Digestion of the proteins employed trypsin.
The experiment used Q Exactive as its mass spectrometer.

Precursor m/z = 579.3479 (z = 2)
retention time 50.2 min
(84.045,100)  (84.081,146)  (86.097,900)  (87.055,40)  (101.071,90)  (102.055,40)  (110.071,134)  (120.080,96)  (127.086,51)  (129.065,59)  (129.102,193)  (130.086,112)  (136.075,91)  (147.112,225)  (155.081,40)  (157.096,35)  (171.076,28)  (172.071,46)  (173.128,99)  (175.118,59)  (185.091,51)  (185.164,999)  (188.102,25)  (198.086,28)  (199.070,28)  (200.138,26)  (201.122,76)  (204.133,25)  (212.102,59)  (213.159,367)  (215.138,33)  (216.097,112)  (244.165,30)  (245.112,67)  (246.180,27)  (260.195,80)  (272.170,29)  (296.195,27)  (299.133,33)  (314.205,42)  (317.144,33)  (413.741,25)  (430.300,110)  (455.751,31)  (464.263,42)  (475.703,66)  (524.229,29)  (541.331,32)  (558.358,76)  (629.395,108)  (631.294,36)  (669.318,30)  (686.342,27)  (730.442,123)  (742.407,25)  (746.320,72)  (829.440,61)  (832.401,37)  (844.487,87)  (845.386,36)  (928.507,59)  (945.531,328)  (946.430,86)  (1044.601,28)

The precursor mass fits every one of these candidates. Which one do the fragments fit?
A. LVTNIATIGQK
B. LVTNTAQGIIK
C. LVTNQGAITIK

B fits best.

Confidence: very high
Peaks accounted for:
147.11  y1
260.20  y2
430.30  y4
558.36  y5
629.40  y6
730.44  y7
844.49  y8
945.53  y9
1044.60  y10
213.16  b2
314.21  b3
129.10  y1-H2O
130.09  y1-NH3
541.33  y5-NH3
413.74  y8-H2O²⁺
928.51  y9-NH3
464.26  y9-H2O²⁺
296.20  b3-H2O
185.16  a2
173.13  VT-CO internal
188.10  TN-CO internal
198.09  TN-H2O internal
201.12  VT internal
216.10  TN internal
299.13  TNT-H2O internal
317.14  TNT internal
84.05  immonium Q-NH3
84.08  immonium K-NH3
86.10  immonium L/I
87.06  immonium N
101.07  immonium Q
Another precursor seems to contribute: VLTVDNMNPR, 2+, precursor 579.80. Ions: y1 175.12, y2 272.17, y5 631.29, y6 746.32, y7 845.39, y8 946.43